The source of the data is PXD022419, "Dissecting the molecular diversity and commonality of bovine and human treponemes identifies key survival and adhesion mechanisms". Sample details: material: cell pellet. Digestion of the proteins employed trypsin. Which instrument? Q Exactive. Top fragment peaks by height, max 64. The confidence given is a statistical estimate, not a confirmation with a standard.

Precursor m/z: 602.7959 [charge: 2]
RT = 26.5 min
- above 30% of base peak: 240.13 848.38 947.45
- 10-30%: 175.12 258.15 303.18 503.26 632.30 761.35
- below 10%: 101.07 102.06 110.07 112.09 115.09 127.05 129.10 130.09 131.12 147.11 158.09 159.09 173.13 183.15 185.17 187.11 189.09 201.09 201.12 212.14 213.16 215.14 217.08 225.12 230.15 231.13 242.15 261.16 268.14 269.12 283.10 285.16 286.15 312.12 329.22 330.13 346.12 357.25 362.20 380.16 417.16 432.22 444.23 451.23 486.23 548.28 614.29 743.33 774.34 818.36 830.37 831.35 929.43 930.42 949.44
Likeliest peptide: GSIVSEEAEQR
Est. probability: 0.99
Modified residues: none
Molecular formula: C48H81N15O21
Calculated monoisotopic mass: 1203.5731 Da
Precursor error: +3.4 ppm
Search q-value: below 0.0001
Protein: Uncharacterized protein (HMPREF9195_01741, A0AA87TEA3)
Protein positions: 113-123
Residues whose order the peaks leave open: G1-I3
Peaks accounted for:
101.07,Imm-Q
102.06,Imm-E
112.09,Imm-R-NH3
127.05,b2-H2O
158.09,y1-NH3
173.13,SI-CO internal
175.12,y1
185.17,IV-CO internal
187.11,VS internal
189.09,SE-CO internal
201.09,EA internal
201.12,SI internal
213.16,IV internal
217.08,SE internal
230.15,a3
240.13,b3-H2O
258.15,b3
286.15,y2-NH3
303.18,y2
312.12,EEA-H2O internal
330.13,EEA internal
346.12,SEE internal
417.16,SEEA internal
432.22,y3
486.23,y4-NH3
503.26,y4
614.29,y5-H2O
632.30,y5
743.33,y6-H2O
761.35,y6
830.37,y7-H2O
831.35,y7-NH3
848.38,y7
929.43,y8-H2O
930.42,y8-NH3
947.45,y8